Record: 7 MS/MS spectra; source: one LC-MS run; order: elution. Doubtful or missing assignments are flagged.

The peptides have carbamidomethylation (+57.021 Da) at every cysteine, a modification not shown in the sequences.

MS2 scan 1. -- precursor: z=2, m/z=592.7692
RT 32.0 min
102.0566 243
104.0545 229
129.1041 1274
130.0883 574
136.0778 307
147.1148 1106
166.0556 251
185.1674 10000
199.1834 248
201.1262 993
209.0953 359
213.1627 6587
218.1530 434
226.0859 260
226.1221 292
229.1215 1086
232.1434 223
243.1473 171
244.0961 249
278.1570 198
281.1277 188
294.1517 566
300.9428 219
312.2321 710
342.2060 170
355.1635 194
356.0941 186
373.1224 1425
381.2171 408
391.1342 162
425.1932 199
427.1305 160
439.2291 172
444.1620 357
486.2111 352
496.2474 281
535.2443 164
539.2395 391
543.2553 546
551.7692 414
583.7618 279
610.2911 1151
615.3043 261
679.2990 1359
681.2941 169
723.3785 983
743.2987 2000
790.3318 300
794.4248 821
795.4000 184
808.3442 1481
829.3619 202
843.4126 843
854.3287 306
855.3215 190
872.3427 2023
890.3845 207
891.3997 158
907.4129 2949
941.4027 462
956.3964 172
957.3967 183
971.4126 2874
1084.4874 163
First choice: ENM[Oxidation]ALNDYAK
Certainty: 90%
Modified residues: oxidation on M3
Share of listed intensity explained: 20%
Bond coverage: 8 of 9
Precursor neutral mass: 1183.524 Da
Ions assigned:
m/z 102.0566: a1
m/z 104.0545: imm. M
m/z 129.1041: y1-H2O
m/z 130.0883: y1-NH3
m/z 136.0778: imm. Y
m/z 147.1148: y1
m/z 201.1262: y2-NH3
m/z 218.1530: y2
m/z 226.0859: b2-H2O
m/z 244.0961: b2
m/z 373.1224: b3-H2O
m/z 381.2171: y3
m/z 391.1342: b3
m/z 444.1620: b4-H2O
m/z 496.2474: y4
m/z 610.2911: y5
m/z 723.3785: y6
Likely co-fragmented peptide: VIVEGM[Oxidation]NM[Oxidation]MK, charge 2, m/z 592.29; its peaks: b2 213.1627, y2 278.1570, b3 312.2321, y3 425.1932, y4 539.2395, y6 743.2987, y7 872.3427, y8 971.4126

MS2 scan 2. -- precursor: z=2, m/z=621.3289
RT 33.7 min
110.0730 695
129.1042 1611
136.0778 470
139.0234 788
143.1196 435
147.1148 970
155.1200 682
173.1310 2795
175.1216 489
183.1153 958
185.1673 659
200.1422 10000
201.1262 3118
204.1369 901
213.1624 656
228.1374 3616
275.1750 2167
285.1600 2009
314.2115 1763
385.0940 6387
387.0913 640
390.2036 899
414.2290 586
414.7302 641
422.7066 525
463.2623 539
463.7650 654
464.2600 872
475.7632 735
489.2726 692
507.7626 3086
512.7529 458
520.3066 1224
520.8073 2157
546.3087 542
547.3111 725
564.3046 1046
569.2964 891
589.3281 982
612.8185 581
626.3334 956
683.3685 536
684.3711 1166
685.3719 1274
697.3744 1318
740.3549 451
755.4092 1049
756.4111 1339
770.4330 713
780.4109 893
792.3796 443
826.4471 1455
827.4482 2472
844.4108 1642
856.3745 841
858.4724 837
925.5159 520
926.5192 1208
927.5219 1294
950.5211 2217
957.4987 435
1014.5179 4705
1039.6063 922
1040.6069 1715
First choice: NIGIM[Oxidation]AHVDAGK
Certainty: 99%
Modified residues: oxidation on M5
Share of listed intensity explained: 47%
Bond coverage: 11 of 11
Precursor neutral mass: 1240.643 Da
Ions assigned:
m/z 110.0730: imm. H
m/z 129.1042: y1-H2O
m/z 147.1148: y1
m/z 200.1422: a2
m/z 204.1369: y2
m/z 228.1374: b2
m/z 275.1750: y3
m/z 285.1600: b3
m/z 390.2036: y4
m/z 422.7066: y8++
m/z 475.7632: y10-CH4SO++
m/z 489.2726: y5
m/z 507.7626: y10++
m/z 564.3046: y11++
m/z 589.3281: precursor-CH4SO++
m/z 612.8185: precursor-NH3++
m/z 626.3334: y6
m/z 697.3744: y7
m/z 780.4109: y8-CH4SO
m/z 844.4108: y8
m/z 950.5211: y10-CH4SO
m/z 957.4987: y9
m/z 1014.5179: y10

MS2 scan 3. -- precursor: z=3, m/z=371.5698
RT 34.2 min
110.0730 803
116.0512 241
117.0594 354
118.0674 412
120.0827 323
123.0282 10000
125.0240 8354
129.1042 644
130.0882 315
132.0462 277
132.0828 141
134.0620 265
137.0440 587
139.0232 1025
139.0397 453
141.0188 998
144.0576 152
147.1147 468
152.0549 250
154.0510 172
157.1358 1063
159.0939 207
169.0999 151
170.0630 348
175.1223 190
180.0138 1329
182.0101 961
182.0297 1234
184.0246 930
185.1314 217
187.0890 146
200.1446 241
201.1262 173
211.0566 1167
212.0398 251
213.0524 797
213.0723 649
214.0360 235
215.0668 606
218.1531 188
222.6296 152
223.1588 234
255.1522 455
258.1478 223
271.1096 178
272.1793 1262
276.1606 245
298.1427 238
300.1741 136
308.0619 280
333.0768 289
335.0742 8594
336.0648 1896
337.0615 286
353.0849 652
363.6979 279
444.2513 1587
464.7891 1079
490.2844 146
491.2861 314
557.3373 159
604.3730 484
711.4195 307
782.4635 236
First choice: AITVRPGSLAK
Certainty: 90%
Modified residues: none
Share of listed intensity explained: 8%
Bond coverage: 4 of 10
Precursor neutral mass: 1111.688 Da
Ions assigned:
m/z 129.1042: y1-H2O
m/z 130.0882: y1-NH3
m/z 147.1147: y1
m/z 157.1358: a2
m/z 185.1314: b2
m/z 201.1262: y2-NH3
m/z 218.1531: y2
m/z 464.7891: y9++
m/z 711.4195: y7-NH3
m/z 782.4635: b8

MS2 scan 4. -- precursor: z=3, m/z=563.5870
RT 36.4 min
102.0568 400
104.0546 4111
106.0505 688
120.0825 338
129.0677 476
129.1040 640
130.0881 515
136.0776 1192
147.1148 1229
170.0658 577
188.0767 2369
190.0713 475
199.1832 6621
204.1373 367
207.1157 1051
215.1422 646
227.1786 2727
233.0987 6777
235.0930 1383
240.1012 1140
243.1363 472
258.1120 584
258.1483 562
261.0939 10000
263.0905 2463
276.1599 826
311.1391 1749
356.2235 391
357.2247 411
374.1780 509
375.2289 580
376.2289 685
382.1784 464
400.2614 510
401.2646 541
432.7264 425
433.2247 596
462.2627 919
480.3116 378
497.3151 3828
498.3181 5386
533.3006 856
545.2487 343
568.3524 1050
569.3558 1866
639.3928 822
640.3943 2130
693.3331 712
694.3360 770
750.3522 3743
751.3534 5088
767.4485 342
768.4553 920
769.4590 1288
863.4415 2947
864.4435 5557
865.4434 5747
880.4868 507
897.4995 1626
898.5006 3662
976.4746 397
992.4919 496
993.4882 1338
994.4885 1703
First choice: AYTTDFEHYQNDGK
Certainty: 60%
Runners-up: none of these (40%)
Precursor neutral mass: 1687.739 Da
Ions assigned:
m/z 120.0825: imm. F
m/z 130.0881: y1-NH3
m/z 136.0776: imm. Y
m/z 147.1148: y1
m/z 204.1373: y2
m/z 207.1157: a2

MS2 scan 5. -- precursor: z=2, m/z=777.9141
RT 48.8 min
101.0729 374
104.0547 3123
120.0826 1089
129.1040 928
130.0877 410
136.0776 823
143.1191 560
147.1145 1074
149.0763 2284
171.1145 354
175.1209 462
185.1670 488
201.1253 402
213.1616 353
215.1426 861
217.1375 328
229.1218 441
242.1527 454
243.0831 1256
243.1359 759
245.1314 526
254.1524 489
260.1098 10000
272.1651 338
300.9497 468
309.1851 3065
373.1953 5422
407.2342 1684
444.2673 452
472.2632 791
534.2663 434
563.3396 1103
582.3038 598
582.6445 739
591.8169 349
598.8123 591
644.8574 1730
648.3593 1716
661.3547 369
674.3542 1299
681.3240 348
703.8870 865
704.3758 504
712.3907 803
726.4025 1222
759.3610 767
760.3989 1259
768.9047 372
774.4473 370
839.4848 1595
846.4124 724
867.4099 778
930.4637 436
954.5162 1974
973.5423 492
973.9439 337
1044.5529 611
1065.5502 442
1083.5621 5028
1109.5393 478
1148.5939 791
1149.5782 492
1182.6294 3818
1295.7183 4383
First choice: MQLVEDLYRPYK
Certainty: 99%
Modified residues: none
Share of listed intensity explained: 67%
Bond coverage: 10 of 11
Precursor neutral mass: 1553.814 Da
Ions assigned:
m/z 101.0729: imm. Q
m/z 104.0547: imm. M
m/z 129.1040: y1-H2O
m/z 130.0877: y1-NH3
m/z 136.0776: imm. Y
m/z 147.1145: y1
m/z 185.1670: int LV-CO
m/z 201.1253: int VE-CO
m/z 213.1616: int LV
m/z 229.1218: int VE
m/z 242.1527: int QL
m/z 243.0831: b2-NH3
m/z 260.1098: b2
m/z 373.1953: b3
m/z 407.2342: y3
m/z 444.2673: a4
m/z 472.2632: b4
m/z 563.3396: y4
m/z 591.8169: y9++
m/z 648.3593: y10++
m/z 712.3907: y11++
m/z 726.4025: y5
m/z 768.9047: precursor-H2O++
m/z 839.4848: y6
m/z 954.5162: y7
m/z 1065.5502: y8-H2O
m/z 1083.5621: y8
m/z 1148.5939: b9
m/z 1182.6294: y9
m/z 1295.7183: y10

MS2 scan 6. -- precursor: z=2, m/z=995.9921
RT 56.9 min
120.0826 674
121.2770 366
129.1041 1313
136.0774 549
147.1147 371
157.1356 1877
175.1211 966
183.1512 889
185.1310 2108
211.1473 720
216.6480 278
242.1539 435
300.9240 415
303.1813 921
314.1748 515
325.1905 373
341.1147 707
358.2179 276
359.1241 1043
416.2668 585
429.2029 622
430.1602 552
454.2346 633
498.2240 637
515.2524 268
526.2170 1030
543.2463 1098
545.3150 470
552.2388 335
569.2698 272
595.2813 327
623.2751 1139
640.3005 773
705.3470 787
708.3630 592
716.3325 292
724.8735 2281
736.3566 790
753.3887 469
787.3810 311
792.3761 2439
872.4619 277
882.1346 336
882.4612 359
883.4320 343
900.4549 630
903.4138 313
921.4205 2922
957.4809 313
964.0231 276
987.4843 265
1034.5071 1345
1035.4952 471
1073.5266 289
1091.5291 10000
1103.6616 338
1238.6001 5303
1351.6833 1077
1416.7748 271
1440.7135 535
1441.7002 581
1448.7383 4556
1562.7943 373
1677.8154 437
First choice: AIEDNPLFGLESCEIQR
Certainty: 99%
Modified residues: only the fixed ones
Share of listed intensity explained: 84%
Bond coverage: 15 of 16
Precursor neutral mass: 1989.970 Da
Ions assigned:
m/z 120.0826: imm. F
m/z 157.1356: a2
m/z 175.1211: y1
m/z 183.1512: int PL-CO
m/z 185.1310: b2
m/z 211.1473: int PL
m/z 242.1539: int IQ
m/z 303.1813: y2
m/z 314.1748: b3
m/z 325.1905: int NPL
m/z 341.1147: int EDN-H2O
m/z 358.2179: int PLF
m/z 359.1241: int EDN
m/z 416.2668: y3
m/z 429.2029: b4
m/z 515.2524: a5
m/z 526.2170: b5-NH3
m/z 543.2463: b5
m/z 545.3150: y4
m/z 623.2751: b6-NH3
m/z 640.3005: b6
m/z 705.3470: y5
m/z 724.8735: y12++
m/z 736.3566: b7-NH3
m/z 753.3887: b7
m/z 792.3761: y6
m/z 872.4619: a8
m/z 883.4320: b8-NH3
m/z 900.4549: b8
m/z 903.4138: y7-H2O
m/z 921.4205: y7
m/z 957.4809: b9
m/z 987.4843: precursor-NH3++
m/z 1034.5071: y8
m/z 1073.5266: y9-H2O
m/z 1091.5291: y9
m/z 1238.6001: y10
m/z 1351.6833: y11
m/z 1448.7383: y12
m/z 1562.7943: y13
m/z 1677.8154: y14

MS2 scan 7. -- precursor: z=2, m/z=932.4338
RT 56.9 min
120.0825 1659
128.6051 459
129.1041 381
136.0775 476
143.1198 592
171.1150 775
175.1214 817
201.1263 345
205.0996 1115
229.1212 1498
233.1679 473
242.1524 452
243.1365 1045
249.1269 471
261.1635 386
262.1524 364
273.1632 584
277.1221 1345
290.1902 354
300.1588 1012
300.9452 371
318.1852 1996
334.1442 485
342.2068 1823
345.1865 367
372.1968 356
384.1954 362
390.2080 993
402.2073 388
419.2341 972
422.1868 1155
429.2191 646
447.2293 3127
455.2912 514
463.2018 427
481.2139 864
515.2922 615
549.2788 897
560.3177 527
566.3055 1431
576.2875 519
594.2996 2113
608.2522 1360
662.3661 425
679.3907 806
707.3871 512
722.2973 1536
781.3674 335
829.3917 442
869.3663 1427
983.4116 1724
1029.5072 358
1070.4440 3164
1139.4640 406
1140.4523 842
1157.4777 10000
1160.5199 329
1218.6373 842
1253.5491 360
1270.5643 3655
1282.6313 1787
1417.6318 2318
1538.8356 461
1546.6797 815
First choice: FGIEFISSNFNGECSR
Certainty: 99%
Modified residues: only the fixed ones
Share of listed intensity explained: 76%
Bond coverage: 13 of 15
Precursor neutral mass: 1862.853 Da
Ions assigned:
m/z 120.0825: imm. F
m/z 143.1198: int GI-CO
m/z 171.1150: int GI
m/z 175.1214: y1
m/z 201.1263: int IS
m/z 205.0996: b2
m/z 233.1679: int FI-CO
m/z 243.1365: int IE
m/z 249.1269: int EF-CO
m/z 261.1635: int FI
m/z 262.1524: y2
m/z 277.1221: int EF
m/z 290.1902: a3
m/z 300.1588: int GIE
m/z 318.1852: b3
m/z 372.1968: int IEF-H2O
m/z 390.2080: int IEF
m/z 419.2341: a4
m/z 422.1868: y3
m/z 429.2191: b4-H2O
m/z 447.2293: b4
m/z 463.2018: int SNFN
m/z 566.3055: a5
m/z 576.2875: b5-H2O
m/z 594.2996: b5
m/z 608.2522: y5
m/z 679.3907: a6
m/z 707.3871: b6
m/z 722.2973: y6
m/z 869.3663: y7
m/z 983.4116: y8
m/z 1070.4440: y9
m/z 1139.4640: y10-H2O
m/z 1140.4523: y10-NH3
m/z 1157.4777: y10
m/z 1270.5643: y11
m/z 1417.6318: y12
m/z 1546.6797: y13

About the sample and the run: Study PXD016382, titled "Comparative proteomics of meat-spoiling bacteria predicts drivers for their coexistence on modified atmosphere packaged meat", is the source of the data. Recorded for this sample: material: bacterial cells; medium: meat simulation medium; time: exponential growth phase. The peptides come from proteins digested with trypsin. Spectra were acquired by HCD fragmentation; the instrument was Q Exactive HF-X.